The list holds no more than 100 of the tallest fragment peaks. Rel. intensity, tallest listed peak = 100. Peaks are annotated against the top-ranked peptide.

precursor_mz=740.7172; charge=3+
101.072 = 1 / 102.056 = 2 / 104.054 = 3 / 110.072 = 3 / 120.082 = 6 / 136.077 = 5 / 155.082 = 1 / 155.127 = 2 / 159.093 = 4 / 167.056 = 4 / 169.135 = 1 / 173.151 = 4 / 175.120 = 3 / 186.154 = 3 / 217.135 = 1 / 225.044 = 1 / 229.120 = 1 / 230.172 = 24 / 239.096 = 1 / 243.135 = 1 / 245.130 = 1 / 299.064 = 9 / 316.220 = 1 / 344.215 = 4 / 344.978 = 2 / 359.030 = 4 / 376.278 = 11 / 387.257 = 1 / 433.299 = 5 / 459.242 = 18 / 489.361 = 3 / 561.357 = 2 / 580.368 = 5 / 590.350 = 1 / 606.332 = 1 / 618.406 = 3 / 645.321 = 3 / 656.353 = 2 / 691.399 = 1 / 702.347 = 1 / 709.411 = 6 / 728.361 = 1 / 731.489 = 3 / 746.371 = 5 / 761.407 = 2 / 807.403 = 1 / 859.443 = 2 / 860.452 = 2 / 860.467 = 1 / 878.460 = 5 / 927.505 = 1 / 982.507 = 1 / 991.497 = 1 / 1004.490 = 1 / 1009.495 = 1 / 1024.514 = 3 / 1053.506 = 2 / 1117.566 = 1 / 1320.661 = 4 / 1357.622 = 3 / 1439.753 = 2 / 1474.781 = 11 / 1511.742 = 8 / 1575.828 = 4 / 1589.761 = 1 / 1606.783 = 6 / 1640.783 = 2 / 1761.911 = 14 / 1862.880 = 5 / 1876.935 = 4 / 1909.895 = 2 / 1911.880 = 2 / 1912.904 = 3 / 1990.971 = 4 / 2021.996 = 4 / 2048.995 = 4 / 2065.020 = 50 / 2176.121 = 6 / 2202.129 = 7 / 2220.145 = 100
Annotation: {"102.06": "immonium E", "120.08": "immonium F", "159.09": "immonium W", "230.17": "intact tag", "316.22": "a1", "344.22": "b1", "376.28": "y1", "433.30": "y2", "459.24": "b2", "580.37": "y3", "645.32": "b3", "691.40": "y4-H2O", "709.41": "y4", "728.36": "b4-H2O", "746.37": "b4", "1004.49": "y7", "1117.57": "y8", "1474.78": "y11", "1511.74": "b11", "1575.83": "y12", "1640.78": "b12", "1761.91": "y13", "1876.94": "y14", "2220.15": "prec"}
Putative IDs:
* [TMT6plex]-NDWTPFLLTGDEFGK[TMT6plex] and a sodium ion in place of a proton (+21.982 Da), position not fixed by the fragments, fairly confident
Protein match: Probable extra-cytoplasmic solute receptor,putative component of transport system, tripartite tricarboxylate transport (TTT) family (H16_A3718, Q0K5E7)
Location: 288-302
Observed mass: 2219.130 Da

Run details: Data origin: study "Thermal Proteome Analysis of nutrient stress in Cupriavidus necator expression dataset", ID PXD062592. The sample derives from Cupriavidus necator H16. Recorded for this sample: strain: H16; material: cells. Proteins were subjected to digestion with trypsin. Measurements were performed with Q Exactive as the instrument. Fragment m/z values are singly charged equivalents where a charge could be assigned, and as recorded otherwise.